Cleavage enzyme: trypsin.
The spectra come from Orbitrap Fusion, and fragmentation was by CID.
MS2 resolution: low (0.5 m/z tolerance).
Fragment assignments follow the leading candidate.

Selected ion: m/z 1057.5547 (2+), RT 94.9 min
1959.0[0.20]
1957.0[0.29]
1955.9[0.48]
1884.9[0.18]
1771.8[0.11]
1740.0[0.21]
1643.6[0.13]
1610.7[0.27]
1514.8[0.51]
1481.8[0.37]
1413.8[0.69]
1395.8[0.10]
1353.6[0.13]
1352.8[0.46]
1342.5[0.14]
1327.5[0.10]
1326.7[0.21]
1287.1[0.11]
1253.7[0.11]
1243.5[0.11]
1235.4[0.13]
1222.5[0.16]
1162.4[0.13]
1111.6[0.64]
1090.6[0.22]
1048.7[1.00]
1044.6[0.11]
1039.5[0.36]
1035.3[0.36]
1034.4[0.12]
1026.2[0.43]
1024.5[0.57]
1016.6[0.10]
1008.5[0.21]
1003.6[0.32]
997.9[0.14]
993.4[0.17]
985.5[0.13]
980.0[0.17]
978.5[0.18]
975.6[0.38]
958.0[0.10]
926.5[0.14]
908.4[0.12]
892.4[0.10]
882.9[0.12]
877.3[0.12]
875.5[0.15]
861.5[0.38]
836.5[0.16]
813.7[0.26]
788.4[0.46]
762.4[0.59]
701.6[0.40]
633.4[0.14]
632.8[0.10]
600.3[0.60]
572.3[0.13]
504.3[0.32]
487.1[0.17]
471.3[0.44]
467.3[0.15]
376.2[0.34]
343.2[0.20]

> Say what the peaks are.
343.2 b(1)
376.2 y(1)
471.3 b(2)
504.3 y(2)
572.3 a(3)
600.3 b(3)
633.4 y(3)
701.6 b(4)
762.4 y(4)
788.4 b(5)
861.5 y(5)
875.5 b(6)
985.5 b(7)-H2O
1003.6 b(7)
1024.5 y(6)
1048.7 prec-H2O^2
1090.6 b(8)
1111.6 y(7)
1222.5 y(8)-NH3
1253.7 b(9)
1326.7 y(9)
1352.8 b(10)
1413.8 y(10)
1481.8 b(11)
1514.8 y(11)
1610.7 b(12)
1771.8 y(13)

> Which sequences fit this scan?
[+229.1629]-LQETSSQSYVEEQK[+229.1629] - confident, 99%